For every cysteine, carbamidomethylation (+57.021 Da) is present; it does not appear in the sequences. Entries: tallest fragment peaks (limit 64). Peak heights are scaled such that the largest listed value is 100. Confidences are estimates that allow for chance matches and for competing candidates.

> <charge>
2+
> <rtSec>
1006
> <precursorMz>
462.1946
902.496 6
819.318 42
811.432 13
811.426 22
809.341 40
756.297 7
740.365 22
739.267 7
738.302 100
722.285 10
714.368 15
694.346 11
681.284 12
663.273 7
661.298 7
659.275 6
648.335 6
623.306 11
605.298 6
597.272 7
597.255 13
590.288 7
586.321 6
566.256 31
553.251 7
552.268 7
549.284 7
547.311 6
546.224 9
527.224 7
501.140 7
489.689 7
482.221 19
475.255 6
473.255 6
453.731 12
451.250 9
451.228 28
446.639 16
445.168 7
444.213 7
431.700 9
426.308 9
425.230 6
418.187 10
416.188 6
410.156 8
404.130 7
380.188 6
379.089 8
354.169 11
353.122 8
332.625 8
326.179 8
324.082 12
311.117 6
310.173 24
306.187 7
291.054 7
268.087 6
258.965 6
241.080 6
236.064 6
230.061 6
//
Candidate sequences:
* NAGDDFRE 99%
Modifications: none
Chemical formula: C37H54N12O16
Theoretical neutral mass: 922.3781 Da
Explained intensity: 28%
Protein: Octaprenyl diphosphate synthase (CCNA_02198, A0A0H3C986)
Location: 238-245
Organism: Caulobacter vibrioides
Neutral mass: 922.375 Da
Termini: one end was not made by the enzyme
Residues the ladder does not order: F6-E8
Annotated peaks:
451.228  y3
566.256  y4
663.273  y5-H2O
681.284  y5
738.302  y6
809.341  y7

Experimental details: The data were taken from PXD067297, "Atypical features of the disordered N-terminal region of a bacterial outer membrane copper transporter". Species of origin: Caulobacter vibrioides NA1000. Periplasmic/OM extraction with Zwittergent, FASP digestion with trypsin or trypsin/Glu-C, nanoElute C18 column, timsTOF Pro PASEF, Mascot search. Conditions of this sample: strain: NA1000; medium: PYE. Digestion enzyme: trypsin. The measurements were made on timsTOF Pro.